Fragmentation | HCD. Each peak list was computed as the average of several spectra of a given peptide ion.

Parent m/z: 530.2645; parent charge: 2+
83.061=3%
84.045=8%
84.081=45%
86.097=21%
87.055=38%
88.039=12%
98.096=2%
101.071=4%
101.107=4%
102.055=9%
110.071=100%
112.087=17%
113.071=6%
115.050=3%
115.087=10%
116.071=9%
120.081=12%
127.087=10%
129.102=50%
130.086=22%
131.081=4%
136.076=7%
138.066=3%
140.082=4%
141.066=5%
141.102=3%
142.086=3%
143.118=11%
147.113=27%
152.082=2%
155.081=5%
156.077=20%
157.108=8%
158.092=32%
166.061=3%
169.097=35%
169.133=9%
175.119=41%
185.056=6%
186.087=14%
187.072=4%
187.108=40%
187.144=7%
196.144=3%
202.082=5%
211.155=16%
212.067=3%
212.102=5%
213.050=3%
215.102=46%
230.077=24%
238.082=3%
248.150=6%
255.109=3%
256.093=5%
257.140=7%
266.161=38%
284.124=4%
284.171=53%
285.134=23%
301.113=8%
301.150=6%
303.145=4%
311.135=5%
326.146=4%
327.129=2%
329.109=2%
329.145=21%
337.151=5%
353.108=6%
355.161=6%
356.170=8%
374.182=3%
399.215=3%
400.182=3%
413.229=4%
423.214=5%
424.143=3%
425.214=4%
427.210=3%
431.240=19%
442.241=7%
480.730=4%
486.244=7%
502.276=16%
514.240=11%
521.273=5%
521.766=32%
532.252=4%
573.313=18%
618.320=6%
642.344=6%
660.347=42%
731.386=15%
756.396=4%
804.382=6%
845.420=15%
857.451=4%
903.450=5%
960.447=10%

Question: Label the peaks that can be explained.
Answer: Imm-K-NH3 = 84.081; Imm-N = 87.055; Imm-D = 88.039; Imm-K = 101.107; Imm-H = 110.071; Imm-F = 120.081; y1-H2O = 129.102; y1-NH3 = 130.086; y1 = 147.113; internal-NA-CO = 158.092; internal-NA = 186.087; a2 = 187.108; internal-DN-CO = 202.082; b2 = 215.102; internal-DN = 230.077; internal-FH-CO = 257.140; y2-H2O = 266.161; y2 = 284.171; internal-FH = 285.134; internal-DNA = 301.113; a3 = 301.150; b3-H2O = 311.135; b3 = 329.145; internal-AFH = 356.170; b4 = 400.182; y3-H2O = 413.229; y8²⁺ = 423.214; internal-AAFH = 427.210; y3 = 431.240; y9²⁺ = 480.730; y4 = 502.276; y5 = 573.313; y6 = 660.347; y7 = 731.386; y8 = 845.420; y9 = 960.447

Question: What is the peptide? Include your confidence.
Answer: VDNASAAFHK (0.99)

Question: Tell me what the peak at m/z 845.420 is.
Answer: Ion: y8. m/z: 845.420. Corresponds to the last 8 residues (NASAAFHK), charge 1+.